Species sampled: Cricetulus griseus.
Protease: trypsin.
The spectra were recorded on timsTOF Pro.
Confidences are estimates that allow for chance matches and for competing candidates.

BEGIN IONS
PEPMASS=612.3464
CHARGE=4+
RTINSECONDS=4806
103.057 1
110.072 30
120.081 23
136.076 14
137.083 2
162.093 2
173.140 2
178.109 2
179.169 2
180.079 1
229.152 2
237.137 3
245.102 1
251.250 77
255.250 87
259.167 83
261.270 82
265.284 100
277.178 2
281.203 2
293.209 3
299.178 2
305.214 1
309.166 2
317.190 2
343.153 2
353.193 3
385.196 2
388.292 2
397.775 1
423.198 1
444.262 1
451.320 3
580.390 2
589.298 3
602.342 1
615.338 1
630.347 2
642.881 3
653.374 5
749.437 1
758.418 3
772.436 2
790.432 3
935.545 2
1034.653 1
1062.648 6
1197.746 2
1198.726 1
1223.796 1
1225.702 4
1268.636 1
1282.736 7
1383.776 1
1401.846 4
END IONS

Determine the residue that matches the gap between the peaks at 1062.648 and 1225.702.
Difference 163.054, in line with tyrosine (Y) (residue mass 163.063).

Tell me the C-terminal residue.
Residue: lysine (K).

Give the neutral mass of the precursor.
It is 2445.356 Da, since (m/z − 1.00728) × 4 gives that value.

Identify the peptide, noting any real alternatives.
1. [TMTpro]-K[TMTpro]GPNGYGFNLHSDK[TMTpro] - 99%

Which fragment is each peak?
{"110.072": "imm. H", "120.081": "imm. F", "136.076": "imm. Y", "1282.736": "b_7", "1062.648": "b_5", "653.374": "y_3", "1225.702": "b_6", "451.320": "y_1", "790.432": "y_4", "772.436": "b_9++", "397.775": "b_2++", "305.214": "whole tag", "1034.653": "a_5"}

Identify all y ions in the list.
y1, y3 and y4.

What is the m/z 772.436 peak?
Ion: b_9++. m/z: 772.436. Corresponds to the first 9 residues (KGPNGYGFN), charge 2+.